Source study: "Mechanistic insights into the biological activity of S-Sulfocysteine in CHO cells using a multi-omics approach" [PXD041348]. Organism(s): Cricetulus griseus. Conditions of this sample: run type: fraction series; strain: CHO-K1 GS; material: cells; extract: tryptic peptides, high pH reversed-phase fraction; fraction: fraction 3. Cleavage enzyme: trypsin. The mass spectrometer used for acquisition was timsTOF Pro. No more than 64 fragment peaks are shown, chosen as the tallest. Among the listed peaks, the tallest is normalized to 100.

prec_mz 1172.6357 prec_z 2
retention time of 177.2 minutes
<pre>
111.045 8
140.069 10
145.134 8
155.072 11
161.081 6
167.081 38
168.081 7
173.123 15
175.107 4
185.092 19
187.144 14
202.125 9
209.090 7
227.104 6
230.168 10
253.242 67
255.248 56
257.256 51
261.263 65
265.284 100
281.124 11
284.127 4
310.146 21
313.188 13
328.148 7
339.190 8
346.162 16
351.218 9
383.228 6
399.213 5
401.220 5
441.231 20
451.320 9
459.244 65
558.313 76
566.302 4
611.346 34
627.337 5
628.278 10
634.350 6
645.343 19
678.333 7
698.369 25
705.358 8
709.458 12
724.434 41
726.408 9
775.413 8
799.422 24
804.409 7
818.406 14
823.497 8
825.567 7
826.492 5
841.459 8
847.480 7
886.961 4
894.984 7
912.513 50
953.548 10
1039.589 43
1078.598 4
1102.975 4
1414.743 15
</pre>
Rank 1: [+42.0106]-TTTLVSATIFDLSEVLC[+57.0215]K[+304.2071] (0.99)
Modified residues: acetylation on the N-terminus, carbamidomethylation on C17 and a TMTpro tag on K18
Calculated mass: 2343.2568 Da
Precursor mass error: +0.0 ppm
Matched intensity: 40%
Cleavages seen: 10 of 17
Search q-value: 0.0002
Fragment ions: b2-H2O (227.104); b3-H2O (328.148); b3 (346.162); b4-H2O (441.231); y1 (451.320); b4 (459.244); b5 (558.313); y2 (611.346); b6-H2O (627.337); b6 (645.343); b7-H2O (698.369); y3 (724.434); b8-H2O (799.422); y4 (823.497); y12-H2O 2+ (841.459); b9-H2O (912.513); y6 (1039.589); y9 (1414.743)